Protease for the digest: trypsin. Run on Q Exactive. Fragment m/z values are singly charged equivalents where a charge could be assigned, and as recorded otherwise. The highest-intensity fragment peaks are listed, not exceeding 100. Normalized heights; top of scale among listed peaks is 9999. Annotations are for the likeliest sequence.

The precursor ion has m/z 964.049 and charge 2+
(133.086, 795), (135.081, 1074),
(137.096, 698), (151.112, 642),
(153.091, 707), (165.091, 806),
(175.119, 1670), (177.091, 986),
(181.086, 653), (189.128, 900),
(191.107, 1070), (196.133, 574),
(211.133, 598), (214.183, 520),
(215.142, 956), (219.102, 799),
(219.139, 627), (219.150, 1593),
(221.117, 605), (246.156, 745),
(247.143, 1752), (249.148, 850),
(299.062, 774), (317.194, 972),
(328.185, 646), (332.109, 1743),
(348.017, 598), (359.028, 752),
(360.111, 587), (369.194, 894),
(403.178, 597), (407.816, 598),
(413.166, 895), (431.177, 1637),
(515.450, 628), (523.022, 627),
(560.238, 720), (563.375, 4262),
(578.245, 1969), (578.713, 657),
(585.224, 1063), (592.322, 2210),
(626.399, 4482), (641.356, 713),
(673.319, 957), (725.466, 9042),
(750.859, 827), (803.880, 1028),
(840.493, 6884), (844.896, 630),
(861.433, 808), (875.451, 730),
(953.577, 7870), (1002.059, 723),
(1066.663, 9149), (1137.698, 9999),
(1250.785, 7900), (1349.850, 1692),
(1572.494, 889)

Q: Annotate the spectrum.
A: 175.119 y1; 246.156 y2; 317.194 y3; 626.399 y6; 725.466 y7; 840.493 y8; 953.577 y9; 1066.663 y10; 1137.698 y11; 1250.785 y12; 1349.850 y13; 247.143 b2; 578.245 b5; 861.433 b8; 560.238 b5-H2O; 219.150 a2; 328.185 int(DVL); 332.109 int(SED); 431.177 int(VSED)

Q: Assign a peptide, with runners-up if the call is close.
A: FVSEDVLALLDVPVLAAR
How sure: 0.99
Could also be: none

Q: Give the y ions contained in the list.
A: y1, y2, y3, y6, y7, y8, y9, y10, y11, y12 and y13.

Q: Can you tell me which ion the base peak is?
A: The peak at m/z 1137.698 is y11: the last 11 residues (ALLDVPVLAAR), charge 1+.

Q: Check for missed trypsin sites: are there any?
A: None present.